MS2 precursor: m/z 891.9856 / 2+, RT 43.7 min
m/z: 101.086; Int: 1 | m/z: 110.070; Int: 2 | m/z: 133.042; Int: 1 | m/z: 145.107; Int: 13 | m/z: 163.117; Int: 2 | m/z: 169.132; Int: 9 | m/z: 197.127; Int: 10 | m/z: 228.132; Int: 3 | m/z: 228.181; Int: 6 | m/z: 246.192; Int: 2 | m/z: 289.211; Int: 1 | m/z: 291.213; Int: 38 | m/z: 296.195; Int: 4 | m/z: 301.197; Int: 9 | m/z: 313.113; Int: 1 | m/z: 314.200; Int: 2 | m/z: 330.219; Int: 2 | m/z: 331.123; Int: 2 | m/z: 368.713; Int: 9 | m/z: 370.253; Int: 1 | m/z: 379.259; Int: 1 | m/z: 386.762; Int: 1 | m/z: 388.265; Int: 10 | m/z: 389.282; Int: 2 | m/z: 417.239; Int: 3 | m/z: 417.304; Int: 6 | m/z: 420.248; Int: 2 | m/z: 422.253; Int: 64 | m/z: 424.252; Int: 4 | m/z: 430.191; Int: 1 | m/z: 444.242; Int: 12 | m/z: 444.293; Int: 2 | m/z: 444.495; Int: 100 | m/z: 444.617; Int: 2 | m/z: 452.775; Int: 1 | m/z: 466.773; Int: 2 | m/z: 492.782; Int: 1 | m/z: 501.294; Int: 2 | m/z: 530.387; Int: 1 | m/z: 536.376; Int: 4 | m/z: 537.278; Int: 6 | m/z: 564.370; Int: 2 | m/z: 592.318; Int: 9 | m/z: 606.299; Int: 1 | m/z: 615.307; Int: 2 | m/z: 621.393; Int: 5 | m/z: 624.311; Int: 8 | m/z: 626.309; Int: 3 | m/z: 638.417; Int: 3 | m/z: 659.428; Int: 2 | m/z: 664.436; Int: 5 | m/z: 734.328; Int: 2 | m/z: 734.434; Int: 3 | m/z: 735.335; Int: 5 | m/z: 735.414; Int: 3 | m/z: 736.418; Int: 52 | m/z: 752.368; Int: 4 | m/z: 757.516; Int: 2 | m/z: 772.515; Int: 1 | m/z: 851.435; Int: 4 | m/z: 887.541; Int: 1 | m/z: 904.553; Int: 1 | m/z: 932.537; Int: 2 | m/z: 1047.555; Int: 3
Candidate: (itraq4)-K(itraq4)FGDPVVQSDMK(itraq4) (confident, 99%)
Mods: an iTRAQ 4-plex tag on the N-terminus, an iTRAQ 4-plex tag on K1 and an iTRAQ 4-plex tag on K12
Formula: C71[13C]9H131N18[15N]3O22S
Precursor mass error: -8.1 ppm
Explained intensity: 55%
Cleavages seen: 10 of 11
Source protein: Heat shock 70 kDa protein 1A (HSPA1A, P0DMV8)
Taxon: Homo sapiens
Identified fragments:
291.213	y_1
422.253	y_2
537.278	y_3
624.311	y_4
752.368	y_5
851.435	y_6
1047.555	y_8
417.304	b_1
564.370	b_2
621.393	b_3
736.418	b_4
932.537	b_6
466.773	b_6 2+
606.299	y_4-H2O
735.335	y_5-NH3
536.376	a_2
904.553	a_6
169.132	int. PV-CO
197.127	int. PV
228.132	int. VQ
296.195	int. PVV
313.113	int. QSD-H2O
331.123	int. QSD
424.252	int. PVVQ
430.191	int. VQSD
626.309	int. PVVQSD
145.107	tag ion

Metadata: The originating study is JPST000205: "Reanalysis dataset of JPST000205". Sample source (organism): Homo sapiens. Conditions of this sample: strain: HCT116; material: cells; health: colorectal cancer; itraq mix: metastatic clone (116, 117) vs non-metastatic parent clone (114, 115). Enzyme used for proteolysis: trypsin. Analysis was carried out on LTQ Orbitrap Velos.